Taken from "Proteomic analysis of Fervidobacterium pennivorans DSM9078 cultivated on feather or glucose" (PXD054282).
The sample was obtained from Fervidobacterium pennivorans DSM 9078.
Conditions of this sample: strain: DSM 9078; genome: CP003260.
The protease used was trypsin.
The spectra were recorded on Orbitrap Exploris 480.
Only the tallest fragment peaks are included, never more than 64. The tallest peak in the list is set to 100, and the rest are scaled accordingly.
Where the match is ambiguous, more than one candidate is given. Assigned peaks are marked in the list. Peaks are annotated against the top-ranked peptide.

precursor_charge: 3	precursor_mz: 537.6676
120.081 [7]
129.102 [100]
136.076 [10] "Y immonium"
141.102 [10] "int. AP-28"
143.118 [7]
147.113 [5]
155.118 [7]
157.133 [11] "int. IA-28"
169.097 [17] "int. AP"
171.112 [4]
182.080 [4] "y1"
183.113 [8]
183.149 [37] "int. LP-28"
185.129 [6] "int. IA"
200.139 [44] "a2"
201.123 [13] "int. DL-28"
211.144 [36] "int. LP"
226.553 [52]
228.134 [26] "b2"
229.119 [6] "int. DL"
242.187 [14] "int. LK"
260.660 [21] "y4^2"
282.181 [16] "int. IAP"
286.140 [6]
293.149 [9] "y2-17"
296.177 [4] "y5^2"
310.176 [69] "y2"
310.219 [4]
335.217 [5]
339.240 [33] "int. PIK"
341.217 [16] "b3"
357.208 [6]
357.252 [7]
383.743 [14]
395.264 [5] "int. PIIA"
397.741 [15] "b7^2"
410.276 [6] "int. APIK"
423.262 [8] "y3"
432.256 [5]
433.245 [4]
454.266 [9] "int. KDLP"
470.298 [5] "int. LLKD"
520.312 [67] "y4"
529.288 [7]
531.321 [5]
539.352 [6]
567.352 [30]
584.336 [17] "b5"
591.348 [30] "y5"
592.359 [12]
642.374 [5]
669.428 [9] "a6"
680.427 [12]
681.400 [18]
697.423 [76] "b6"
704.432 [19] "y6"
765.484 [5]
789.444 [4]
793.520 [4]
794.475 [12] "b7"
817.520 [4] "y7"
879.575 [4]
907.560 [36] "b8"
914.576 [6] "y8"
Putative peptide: NLLKDLPIIAPIKY
Confidence: high, 99%
Calculated mass: 1609.9807 Da
Error: +0.2 ppm
Share of listed intensity explained: 67%
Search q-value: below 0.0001
Measured neutral mass: 1609.981 Da
Another precursor seems to contribute: GLDFLWAPR [z=2] - b2 171.112, b3 286.140, y4 529.288, y5 642.374, y6 789.444